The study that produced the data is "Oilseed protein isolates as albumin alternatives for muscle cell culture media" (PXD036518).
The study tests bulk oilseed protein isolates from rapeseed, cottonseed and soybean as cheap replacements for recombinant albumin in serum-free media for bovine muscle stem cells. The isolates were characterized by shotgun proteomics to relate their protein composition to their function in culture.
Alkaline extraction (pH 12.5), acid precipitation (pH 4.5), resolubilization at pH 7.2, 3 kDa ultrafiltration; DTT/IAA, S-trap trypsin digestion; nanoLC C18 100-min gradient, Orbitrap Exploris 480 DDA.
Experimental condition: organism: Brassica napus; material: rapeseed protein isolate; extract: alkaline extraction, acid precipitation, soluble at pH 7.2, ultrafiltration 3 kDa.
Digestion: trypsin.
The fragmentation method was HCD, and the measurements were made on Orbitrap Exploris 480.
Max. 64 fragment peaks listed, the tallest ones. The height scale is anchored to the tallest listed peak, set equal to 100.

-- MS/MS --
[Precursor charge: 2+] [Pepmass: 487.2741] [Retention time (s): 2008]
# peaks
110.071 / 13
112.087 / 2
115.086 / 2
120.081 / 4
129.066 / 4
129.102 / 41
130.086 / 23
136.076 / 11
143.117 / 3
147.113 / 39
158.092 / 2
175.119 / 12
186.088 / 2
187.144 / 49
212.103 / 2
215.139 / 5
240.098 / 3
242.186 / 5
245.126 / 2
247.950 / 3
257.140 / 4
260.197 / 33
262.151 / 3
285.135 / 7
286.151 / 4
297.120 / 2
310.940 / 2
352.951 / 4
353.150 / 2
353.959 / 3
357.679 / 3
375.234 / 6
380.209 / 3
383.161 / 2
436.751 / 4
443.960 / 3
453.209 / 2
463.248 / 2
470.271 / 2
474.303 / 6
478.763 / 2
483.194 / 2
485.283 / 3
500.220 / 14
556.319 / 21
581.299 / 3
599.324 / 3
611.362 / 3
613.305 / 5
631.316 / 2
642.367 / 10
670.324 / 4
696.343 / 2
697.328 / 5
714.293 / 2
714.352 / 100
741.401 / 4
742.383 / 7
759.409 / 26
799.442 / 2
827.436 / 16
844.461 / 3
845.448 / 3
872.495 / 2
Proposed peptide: TINRNDLK [secure]
Elemental formula: C40H72N14O14
Monoisotopic mass: 972.5352 Da
Share of listed intensity explained: 69%
Residues whose order the peaks leave open: N3-R4
Peak assignments:
- Imm-R-NH3, 112.087
- y(1)-H2O, 129.102
- y(1)-NH3, 130.086
- y(1), 147.113
- a(2), 187.144
- b(2), 215.139
- y(2)-H2O, 242.186
- y(2), 260.197
- b(6)²⁺, 357.679
- y(6)²⁺, 380.209
- y(7)²⁺, 436.751
- precursor-NH3²⁺, 478.763
- b(4), 485.283
- NRND internal, 500.220
- b(5), 599.324
- b(6)-H2O, 696.343
- b(6)-NH3, 697.328
- b(6), 714.352
- y(6)-H2O, 741.401
- y(6)-NH3, 742.383
- y(6), 759.409
- a(7), 799.442
- b(7), 827.436
- y(7), 872.495